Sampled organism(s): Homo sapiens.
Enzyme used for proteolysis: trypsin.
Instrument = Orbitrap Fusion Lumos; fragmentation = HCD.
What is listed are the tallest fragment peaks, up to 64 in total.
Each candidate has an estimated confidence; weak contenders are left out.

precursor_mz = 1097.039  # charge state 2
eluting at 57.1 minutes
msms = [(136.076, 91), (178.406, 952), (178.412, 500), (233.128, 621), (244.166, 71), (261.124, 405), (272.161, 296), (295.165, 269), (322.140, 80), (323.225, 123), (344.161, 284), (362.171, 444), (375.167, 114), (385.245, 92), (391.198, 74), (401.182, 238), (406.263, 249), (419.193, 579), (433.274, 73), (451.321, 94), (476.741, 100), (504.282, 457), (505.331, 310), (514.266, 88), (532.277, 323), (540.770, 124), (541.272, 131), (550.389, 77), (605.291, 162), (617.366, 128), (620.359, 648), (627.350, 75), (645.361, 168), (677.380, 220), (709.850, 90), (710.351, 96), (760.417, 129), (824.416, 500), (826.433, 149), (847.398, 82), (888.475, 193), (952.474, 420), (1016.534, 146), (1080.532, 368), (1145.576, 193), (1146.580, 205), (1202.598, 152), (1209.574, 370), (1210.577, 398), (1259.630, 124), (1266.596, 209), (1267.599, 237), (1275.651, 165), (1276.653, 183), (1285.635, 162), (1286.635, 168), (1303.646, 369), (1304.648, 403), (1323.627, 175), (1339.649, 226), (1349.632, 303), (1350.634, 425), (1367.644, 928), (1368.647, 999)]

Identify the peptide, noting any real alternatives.
1. [+304.2071]-TVDGM[+15.9949]QQEGTPYTGILY: 0.99

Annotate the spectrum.
136.076 imm Y, 272.161 internal TGI, 295.165 y2, 322.140 internal YTG, 344.161 internal TPY-H2O, 362.171 internal TPY, 385.245 internal TGIL, 406.263 b1, 419.193 internal GTPY, 505.331 b2, 532.277 internal PYTGI, 620.359 b3, 645.361 internal PYTGIL, 677.380 b4, 760.417 b5-CH4SO, 824.416 b5, 826.433 y7, 888.475 b6-CH4SO, 952.474 b6, 1016.534 b7-CH4SO, 1080.532 b7, 1145.576 b8-CH4SO, 1146.580 b8-CH4SO M+1, 1202.598 b9-CH4SO, 1209.574 b8, 1210.577 b8 M+1, 1266.596 b9, 1267.599 b9 M+1, 1303.646 b10-CH4SO, 1304.648 b10-CH4SO M+1, 1339.649 a10, 1349.632 b10-H2O, 1350.634 b10-H2O M+1, 1367.644 b10, 1368.647 b10 M+1